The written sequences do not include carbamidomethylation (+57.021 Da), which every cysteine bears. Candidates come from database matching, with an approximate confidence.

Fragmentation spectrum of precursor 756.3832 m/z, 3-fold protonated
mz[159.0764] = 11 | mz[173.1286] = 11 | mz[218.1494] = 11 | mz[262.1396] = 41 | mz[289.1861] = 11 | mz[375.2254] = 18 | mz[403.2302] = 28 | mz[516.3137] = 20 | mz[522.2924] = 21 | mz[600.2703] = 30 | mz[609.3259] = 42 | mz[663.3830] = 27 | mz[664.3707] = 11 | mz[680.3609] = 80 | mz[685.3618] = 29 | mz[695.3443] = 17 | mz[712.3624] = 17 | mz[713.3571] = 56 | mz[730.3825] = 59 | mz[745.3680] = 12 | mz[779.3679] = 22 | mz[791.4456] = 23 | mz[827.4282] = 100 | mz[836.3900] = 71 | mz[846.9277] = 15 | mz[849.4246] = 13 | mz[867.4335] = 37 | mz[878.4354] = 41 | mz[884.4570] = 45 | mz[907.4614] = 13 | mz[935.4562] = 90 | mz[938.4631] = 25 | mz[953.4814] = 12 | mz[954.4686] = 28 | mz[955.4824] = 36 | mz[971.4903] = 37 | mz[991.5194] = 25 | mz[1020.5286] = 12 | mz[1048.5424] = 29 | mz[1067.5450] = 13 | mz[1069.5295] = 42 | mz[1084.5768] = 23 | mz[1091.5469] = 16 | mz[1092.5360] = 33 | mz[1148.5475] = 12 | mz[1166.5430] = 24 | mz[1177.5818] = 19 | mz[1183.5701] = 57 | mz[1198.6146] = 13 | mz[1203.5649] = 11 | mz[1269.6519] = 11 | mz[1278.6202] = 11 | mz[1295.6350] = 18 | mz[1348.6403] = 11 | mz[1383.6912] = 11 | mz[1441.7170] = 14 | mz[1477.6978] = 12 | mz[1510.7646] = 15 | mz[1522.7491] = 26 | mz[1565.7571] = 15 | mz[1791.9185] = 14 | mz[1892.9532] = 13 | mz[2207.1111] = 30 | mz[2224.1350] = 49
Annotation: y2 at 262.14, y3 at 375.23, y4 at 522.29, y5 at 609.33, y6 at 680.36, y7 at 827.43, y8 at 955.48, y9 at 1069.53, y10 at 1183.57, y12 at 1383.69, b6 at 884.46, b7 at 971.49, b8 at 1084.58, b9 at 1198.61, y8-NH3 at 938.46, y10-NH3 at 1166.54, b6-NH3 at 867.43, b7-H2O at 953.48, b7-NH3 at 954.47, b8-NH3 at 1067.55, b10-NH3 at 1295.64, AS internal at 159.08
Sequence: EREQIK[Succinyl]SLNNQFASFIDK
Assignment confidence: probable, 90%
Elemental formula: C99H155N27O34
Precursor error: +2.1 ppm
Intensity explained: 42%
Bond coverage: 11 of 17
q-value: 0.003
Protein: Keratin, type II cytoskeletal 1 (KRT1, P04264)
Location: 180-197
Residues the ladder does not order: E1-K6, D17-K18

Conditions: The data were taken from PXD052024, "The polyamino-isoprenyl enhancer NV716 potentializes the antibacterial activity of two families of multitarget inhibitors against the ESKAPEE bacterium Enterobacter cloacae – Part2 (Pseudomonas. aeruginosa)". The sample was obtained from Pseudomonas aeruginosa BWHPSA046. Experimental condition: strain: PAO1; material: total cell lysate; extract: streptavidin enrichment of desthiobiotin-clicked proteins. Protease for the digest: trypsin. Spectra were acquired on Q Exactive Plus. Peaks come from MaxQuant's processed lists, in which most multiply charged fragments are given as 1+.